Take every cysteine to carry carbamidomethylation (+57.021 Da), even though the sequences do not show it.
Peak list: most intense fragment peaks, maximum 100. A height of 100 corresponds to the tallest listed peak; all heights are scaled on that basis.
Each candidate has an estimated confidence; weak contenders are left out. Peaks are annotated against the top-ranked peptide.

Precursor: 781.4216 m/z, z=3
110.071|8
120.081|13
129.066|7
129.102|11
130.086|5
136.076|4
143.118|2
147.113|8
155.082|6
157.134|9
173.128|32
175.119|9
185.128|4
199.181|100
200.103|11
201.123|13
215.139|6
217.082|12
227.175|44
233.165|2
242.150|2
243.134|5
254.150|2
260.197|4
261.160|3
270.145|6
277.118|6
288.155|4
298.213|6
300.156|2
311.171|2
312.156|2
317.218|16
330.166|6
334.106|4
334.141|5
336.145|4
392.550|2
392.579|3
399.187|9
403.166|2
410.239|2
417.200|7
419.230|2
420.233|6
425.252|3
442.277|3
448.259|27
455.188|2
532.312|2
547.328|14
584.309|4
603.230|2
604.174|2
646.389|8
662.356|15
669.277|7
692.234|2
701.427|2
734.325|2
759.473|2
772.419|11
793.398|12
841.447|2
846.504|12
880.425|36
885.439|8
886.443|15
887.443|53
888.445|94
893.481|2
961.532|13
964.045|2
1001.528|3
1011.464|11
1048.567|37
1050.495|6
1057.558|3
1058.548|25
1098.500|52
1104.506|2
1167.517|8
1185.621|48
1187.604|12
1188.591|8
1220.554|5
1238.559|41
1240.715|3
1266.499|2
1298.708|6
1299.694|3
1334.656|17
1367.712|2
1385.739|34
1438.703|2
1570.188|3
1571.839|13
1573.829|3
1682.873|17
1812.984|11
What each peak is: imm(H) = 110.071 | a2 = 173.128 | y1 = 175.119 | b2 = 201.123 | b3-18 = 270.145 | b3 = 288.155 | LSE-18 internal = 312.156 | LSE internal = 330.166 | b4-18 = 399.187 | b4 = 417.200 | y11-18^2 = 584.309 | y6 = 646.389 | y7 = 759.473 | y16-18^2 = 841.447 | y8 = 846.504 | y9 = 961.532 | y10 = 1048.567 | y11 = 1185.621 | y12 = 1298.708 | y13 = 1385.739 | y15 = 1571.839 | y16-17 = 1682.873 | y17 = 1812.984
ID: SLSEIIQSVSLHSDSLSASLLR
Confidence in the match: secure
Chemical formula: C100H172N28O36
Monoisotopic mass: 2341.2489 Da
Share of listed intensity explained: 26%
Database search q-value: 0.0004
Observed mass: 2341.243 Da
Residues the ladder does not order: S1-L2, I6-Q7, S8-V9, S17-L21

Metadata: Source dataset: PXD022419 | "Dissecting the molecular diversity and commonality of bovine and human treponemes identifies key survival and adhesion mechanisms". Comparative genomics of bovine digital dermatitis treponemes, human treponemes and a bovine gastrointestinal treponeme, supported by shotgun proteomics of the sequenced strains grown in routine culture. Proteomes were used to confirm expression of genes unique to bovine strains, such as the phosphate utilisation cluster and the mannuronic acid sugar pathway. The sample: organism: Treponema phagedenis; material: cell pellet. The digesting enzyme was trypsin. Source instrument: Q Exactive.